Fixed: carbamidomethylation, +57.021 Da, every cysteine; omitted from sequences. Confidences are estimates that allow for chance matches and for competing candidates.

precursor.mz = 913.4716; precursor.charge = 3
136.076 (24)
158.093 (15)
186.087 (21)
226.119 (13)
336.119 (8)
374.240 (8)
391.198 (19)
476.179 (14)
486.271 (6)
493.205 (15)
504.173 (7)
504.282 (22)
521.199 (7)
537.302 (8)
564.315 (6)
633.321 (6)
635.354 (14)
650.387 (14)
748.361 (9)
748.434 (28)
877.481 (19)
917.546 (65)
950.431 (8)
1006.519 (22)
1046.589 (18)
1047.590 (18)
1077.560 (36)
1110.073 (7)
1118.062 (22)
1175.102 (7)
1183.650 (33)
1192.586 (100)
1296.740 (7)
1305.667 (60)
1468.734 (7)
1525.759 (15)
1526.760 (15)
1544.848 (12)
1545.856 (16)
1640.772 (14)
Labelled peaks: y3 +NLK at 374.240 | y4 +Y at 537.302 | y5 +L at 650.387 | y8 +PAV at 917.546 | y9 +E at 1046.589 | y10 +H at 1183.650 | y11 +L at 1296.740 | y13 +TF at 1544.848 | y19++ at 1118.062 | b3 +FDK at 391.198 | b4 +I at 504.282 | b5 +E at 633.321 | b8 +DMA at 950.431 | b4-H2O at 486.271 | Imm-Y at 136.076 | y9 isotope at 1047.590 | y13 isotope at 1545.856
Peptide call: FDKIEDMAMLTFLHEPAVLYNLK (99%)
Modifications: none
Chemical formula: C127H196N28O35S2
Calculated monoisotopic mass: 2737.3859 Da
Bond coverage: 12 of 22
Measured neutral mass: 2737.393 Da
Residues whose order the peaks leave open: F1-K3, D6-A8, M9-L10, T11-F12, P16-V18, N21-K23
Probably co-isolated: NADGYIDAEELAEIFR, charge 2, m/z 913.43; its peaks: b2 at 186.087 | b5 at 521.199 | y4 at 564.315 | y5 at 635.354 | y6 at 748.434 | y7 at 877.481 | y8 at 1006.519 | y9 at 1077.560 | y10 at 1192.586 | y11 at 1305.667 | y12 at 1468.734 | y13 at 1525.759 | y14 at 1640.772

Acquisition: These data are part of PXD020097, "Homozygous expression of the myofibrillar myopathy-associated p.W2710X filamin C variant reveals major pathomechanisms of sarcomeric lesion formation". The analysed material came from Mus musculus. Recorded for this sample: material: soleus muscle fiber sarcoplasm, laser-microdissected; extract: tryptic digest. The enzyme used for digestion was trypsin. The mass spectrometer used for acquisition was Q Exactive.